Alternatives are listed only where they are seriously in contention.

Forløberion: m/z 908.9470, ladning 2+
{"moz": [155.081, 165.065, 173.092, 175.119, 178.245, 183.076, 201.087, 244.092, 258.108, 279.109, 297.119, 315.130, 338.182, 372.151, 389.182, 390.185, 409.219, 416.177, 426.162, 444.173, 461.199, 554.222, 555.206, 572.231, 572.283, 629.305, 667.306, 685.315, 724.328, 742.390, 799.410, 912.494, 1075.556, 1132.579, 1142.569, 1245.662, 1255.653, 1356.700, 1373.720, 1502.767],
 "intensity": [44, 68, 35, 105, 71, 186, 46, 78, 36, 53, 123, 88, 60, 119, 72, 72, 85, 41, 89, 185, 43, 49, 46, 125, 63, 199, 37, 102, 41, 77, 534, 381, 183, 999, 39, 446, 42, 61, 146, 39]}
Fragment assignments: 175.119 [y1]; 338.182 [y2]; 409.219 [y3]; 572.283 [y4]; 629.305 [y5]; 742.390 [y6]; 799.410 [y7]; 912.494 [y8]; 1075.556 [y9]; 1132.579 [y10]; 1245.662 [y11]; 1373.720 [y12]; 1502.767 [y13]; 201.087 [b2]; 315.130 [b3]; 444.173 [b4]; 572.231 [b5]; 685.315 [b6]; 1356.700 [y12-NH3]; 183.076 [b2-H2O]; 297.119 [b3-H2O]; 426.162 [b4-H2O]; 554.222 [b5-H2O]; 555.206 [b5-NH3]; 667.306 [b6-H2O]; 724.328 [b7-H2O]; 173.092 [a2]; 416.177 [a4]; 244.092 [internal NE]; 258.108 [internal EQ]; 372.151 [internal NEQ]
Peptide matches:
1) (ac)-ASNEQLGYLGLGYAYR, probability 45%

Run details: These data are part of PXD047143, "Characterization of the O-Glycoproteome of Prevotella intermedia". Species: Prevotella intermedia ATCC 25611 = DSM 20706. The sample: strain: ATCC 25611. Proteins were subjected to digestion with trypsin. MS instrument: Orbitrap Fusion Lumos.